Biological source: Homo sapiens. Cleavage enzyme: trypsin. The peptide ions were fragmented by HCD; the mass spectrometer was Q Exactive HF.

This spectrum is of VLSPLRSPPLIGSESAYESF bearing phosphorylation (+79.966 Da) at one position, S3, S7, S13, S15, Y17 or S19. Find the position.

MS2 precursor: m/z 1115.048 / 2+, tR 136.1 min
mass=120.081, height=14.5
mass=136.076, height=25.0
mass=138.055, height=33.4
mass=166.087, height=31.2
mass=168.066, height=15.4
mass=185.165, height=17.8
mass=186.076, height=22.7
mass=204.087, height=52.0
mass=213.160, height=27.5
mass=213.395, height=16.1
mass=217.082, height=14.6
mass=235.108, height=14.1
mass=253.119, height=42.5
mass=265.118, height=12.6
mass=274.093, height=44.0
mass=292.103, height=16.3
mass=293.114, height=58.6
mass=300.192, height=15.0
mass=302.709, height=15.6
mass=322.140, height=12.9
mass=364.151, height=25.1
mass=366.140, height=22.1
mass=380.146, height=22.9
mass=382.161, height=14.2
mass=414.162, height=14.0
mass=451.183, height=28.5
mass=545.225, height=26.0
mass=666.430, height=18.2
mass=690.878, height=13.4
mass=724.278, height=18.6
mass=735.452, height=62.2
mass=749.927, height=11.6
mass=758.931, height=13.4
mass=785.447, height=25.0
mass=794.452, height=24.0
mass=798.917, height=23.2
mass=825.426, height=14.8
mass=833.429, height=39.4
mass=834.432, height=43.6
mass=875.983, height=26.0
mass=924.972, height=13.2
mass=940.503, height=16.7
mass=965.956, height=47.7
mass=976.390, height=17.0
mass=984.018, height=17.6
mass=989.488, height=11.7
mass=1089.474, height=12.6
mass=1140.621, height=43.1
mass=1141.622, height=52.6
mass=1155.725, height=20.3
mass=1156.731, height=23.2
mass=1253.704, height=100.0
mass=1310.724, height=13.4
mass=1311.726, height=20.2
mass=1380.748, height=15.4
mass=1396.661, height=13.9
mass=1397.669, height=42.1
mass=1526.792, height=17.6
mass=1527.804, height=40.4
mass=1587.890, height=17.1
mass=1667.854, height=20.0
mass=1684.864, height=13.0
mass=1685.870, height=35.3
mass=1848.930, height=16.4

Result: site S7, VLSPLRS(ph)PPLIGSESAYESF. The modification must be on S7, not on S3, to fit b3 at 300.192 and b6 at 666.430. S7 fits b7 at 833.429, b10 at 1140.621 and b11 at 1253.704; the alternative, S13, fails to. Modification at S7 explains b7 at 833.429, b10 at 1140.621 and b11 at 1253.704; modification at S15 does not.

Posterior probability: 0.98
Peak assignments: 166.087 [y1], 253.119 [y2], 382.161 [y3], 545.225 [y4], 976.390 [y9], 1089.474 [y10], 1396.661 [y13], 213.160 [b2], 300.192 [b3], 666.430 [b6], 833.429 [b7], 1140.621 [b10], 1253.704 [b11], 1310.724 [b12], 1526.792 [b14], 1684.864 [b16], 235.108 [y2-H2O], 364.151 [y3-H2O], 735.452 [b7-H3PO4], 1155.725 [b11-H3PO4], 1667.854 [b16-NH3], 834.432 [b16-NH3^2+], 185.165 [a2], 217.082 [int SE], 265.118 [int YE-CO], 293.114 [int YE], 322.140 [int SAY], 380.146 [int YES], 451.183 [int ESAY], 120.081 [immonium F], 136.076 [immonium Y], 1141.622 [b10 M+1], 1156.731 [b11-H3PO4 M+1], 1311.726 [b12 M+1]